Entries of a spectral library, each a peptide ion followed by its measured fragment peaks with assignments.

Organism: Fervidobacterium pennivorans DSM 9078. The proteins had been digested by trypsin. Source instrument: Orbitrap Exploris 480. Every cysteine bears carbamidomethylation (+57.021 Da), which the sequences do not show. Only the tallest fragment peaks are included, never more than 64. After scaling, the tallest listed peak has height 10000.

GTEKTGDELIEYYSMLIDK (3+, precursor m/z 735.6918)
- 120.081;5322
- 129.102;4626 (y1-H2O)
- 130.066;714
- 130.086;981 (y1-NH3)
- 136.076;9587 (imm Y)
- 143.118;729
- 147.113;2152 (y1)
- 157.134;729
- 159.091;1235
- 171.113;697
- 172.072;1736
- 175.119;811
- 183.150;710
- 185.129;648
- 199.180;1534 (int(LI-CO))
- 215.139;3035 (int(EL-CO))
- 226.553;3091
- 227.175;1022 (int(LI))
- 240.134;647
- 242.150;641
- 243.134;2629 (int(EL))
- 249.159;1316
- 262.140;2332 (y2)
- 265.119;816
- 301.115;2626
- 301.186;1640
- 332.162;723 (int(SML))
- 355.160;616
- 375.224;1667 (y3)
- 431.154;627
- 448.180;1543
- 488.308;1231 (y4)
- 495.226;604 (int(YSML))
- 498.342;652
- 502.250;1787
- 619.350;984 (y5)
- 644.324;1361
- 672.365;703
- 689.303;674 (b7)
- 706.378;3079 (y6)
- 785.444;843
- 800.332;715 (b8-H2O)
- 818.350;4007 (b8)
- 825.431;2138
- 826.431;2600
- 869.440;3267 (y7)
- 871.436;793
- 895.424;673 (y15++)
- 913.429;1406 (b9-H2O)
- 924.551;10000
- 931.436;5535 (b9)
- 1023.623;1059
- 1024.638;694
- 1032.504;3140 (y8)
- 1044.513;905 (b10)
- 1052.556;818
- 1053.549;1123
- 1143.534;743 (y9-H2O)
- 1161.549;2960 (y9)
- 1167.647;687
- 1170.684;1380
- 1171.709;895
- 1173.559;1170 (b11)
- 1274.637;781 (y10)
Confidence in the match: near certain, 99%

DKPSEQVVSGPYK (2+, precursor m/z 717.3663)
- 129.102;9600 (y1-H2O)
- 130.086;544 (y1-NH3)
- 147.113;1545 (y1)
- 157.096;859 (int(PS-CO))
- 175.119;1610
- 184.108;1154
- 185.093;1027 (int(PS))
- 185.128;435
- 185.164;797
- 198.123;448
- 209.092;2334
- 226.119;4709 (b2-H2O)
- 226.560;1406
- 230.077;624
- 232.118;628
- 244.128;1700 (b2)
- 244.165;1324
- 246.182;580
- 254.150;423
- 296.124;430 (int(PSE-H2O))
- 314.134;613 (int(PSE))
- 333.119;526
- 358.159;442
- 359.119;1396
- 361.115;469
- 407.230;729 (y3)
- 442.193;822 (int(PSEQ))
- 464.249;1324 (y4)
- 472.201;808
- 541.259;1061 (int(PSEQV))
- 551.283;2554 (y5)
- 559.323;393
- 567.797;428
- 587.297;602 (y11-NH3++)
- 595.806;5815 (y11++)
- 630.812;480
- 639.826;779
- 640.327;885 (int(PSEQVV))
- 650.351;2251 (y6)
- 659.856;826 (y12++)
- 687.860;725
- 688.353;583
- 699.366;367
- 699.864;550
- 700.356;1043
- 708.363;424 (precursor-H2O++)
- 708.867;2474
- 749.420;1448 (y7)
- 784.382;496 (b7)
- 860.448;482 (y8-NH3)
- 876.421;729
- 877.479;1511 (y8)
- 966.514;560
- 991.448;1057
- 1006.516;1671 (y9)
- 1093.552;3254 (y10)
- 1103.547;568
- 1134.580;547
- 1173.587;459 (y11-NH3)
- 1190.606;10000 (y11)
- 1218.602;370
- 1222.517;1104
- 1223.504;422
- 1260.613;446
Confidence in the match: near certain, 99%

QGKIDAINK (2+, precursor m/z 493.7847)
- 120.081;883
- 129.102;10000 (y1-H2O)
- 130.086;1838 (y1-NH3)
- 136.076;2659
- 147.113;3811 (y1)
- 168.079;479 (b2-H2O)
- 173.128;745
- 176.019;335
- 185.165;1177
- 186.123;508 (int(GK))
- 199.107;343
- 201.123;629
- 203.102;1639
- 209.092;540
- 213.160;309
- 226.119;1589
- 231.097;603
- 234.145;646
- 243.145;343 (y2-H2O)
- 244.129;979 (y2-NH3)
- 246.181;544
- 260.041;508
- 261.156;2500 (y2)
- 278.153;633
- 284.161;347
- 296.171;343 (b3-H2O)
- 297.154;464 (b3-NH3)
- 300.155;516 (int(IDA))
- 312.192;367
- 340.708;390
- 347.229;843
- 379.249;755
- 382.246;351
- 392.230;343
- 410.240;798 (b4-NH3)
- 412.177;319
- 425.276;422
- 445.277;718 (y4)
- 446.296;704
- 464.251;333
- 476.762;320
- 484.780;2122 (precursor-H2O++)
- 485.276;2494 (precursor-NH3++)
- 524.273;461
- 525.268;767 (b5-NH3)
- 547.345;1085
- 560.315;827
- 595.319;673 (b6-H2O)
- 596.306;1146 (b6-NH3)
- 613.330;348 (b6)
- 641.364;314
- 660.428;448
- 673.388;908 (y6)
- 681.397;408
- 708.405;803 (b7-H2O)
- 709.394;717 (b7-NH3)
- 710.406;809
- 757.482;1111
- 801.486;314 (y7)
- 822.447;375 (b8-H2O)
- 823.436;513 (b8-NH3)
- 824.425;321
- 841.454;372
- 858.503;333 (y8)
Confidence in the match: near certain, 99%